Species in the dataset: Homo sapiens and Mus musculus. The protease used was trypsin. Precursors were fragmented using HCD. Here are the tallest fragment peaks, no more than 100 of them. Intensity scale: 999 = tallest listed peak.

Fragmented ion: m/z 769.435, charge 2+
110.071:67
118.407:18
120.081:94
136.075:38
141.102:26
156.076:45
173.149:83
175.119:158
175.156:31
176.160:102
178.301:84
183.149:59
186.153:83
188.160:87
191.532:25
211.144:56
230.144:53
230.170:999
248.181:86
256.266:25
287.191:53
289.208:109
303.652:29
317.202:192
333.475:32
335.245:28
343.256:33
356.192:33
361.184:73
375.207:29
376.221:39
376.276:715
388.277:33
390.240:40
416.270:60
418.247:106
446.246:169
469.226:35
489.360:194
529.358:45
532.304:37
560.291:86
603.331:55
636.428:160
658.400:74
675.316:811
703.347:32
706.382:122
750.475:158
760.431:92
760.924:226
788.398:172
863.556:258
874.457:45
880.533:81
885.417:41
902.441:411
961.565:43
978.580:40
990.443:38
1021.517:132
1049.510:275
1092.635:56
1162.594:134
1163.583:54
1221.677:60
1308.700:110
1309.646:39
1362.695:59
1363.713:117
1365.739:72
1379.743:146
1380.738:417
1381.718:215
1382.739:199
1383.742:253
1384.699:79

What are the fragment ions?
376.276 → y1 +K(+229.16)
489.360 → y2 +I
636.428 → y3 +F
750.475 → y4 +N
863.556 → y5 +L
978.580 → y6 +D
1092.635 → y7 +N
1221.677 → y8 +E
317.202 → b1 +(+229.16)-S
446.246 → b2 +E
560.291 → b3 +N
675.316 → b4 +D
788.398 → b5 +L
902.441 → b6 +N
1049.510 → b7 +F
1162.594 → b8 +I
961.565 → y6-NH3
885.417 → b6-NH3
289.208 → a1
418.247 → a2
1021.517 → a7
760.431 → precursor-H2O^2
760.924 → precursor-NH3^2
120.081 → imm(F)
230.170 → cleaved tag

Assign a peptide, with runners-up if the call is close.
1. (+229.16)-SENDLNFIK(+229.16) [99%]

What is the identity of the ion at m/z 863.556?
m/z 863.556 is identified as y5, representing the last 5 residues (LNFIK), charge 1+.

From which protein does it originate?
Elongation factor 2 (EEF2, P13639, Homo sapiens), residues 82 to 90 (not unique: other genes encoding it, 1).

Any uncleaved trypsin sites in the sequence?
No site was missed.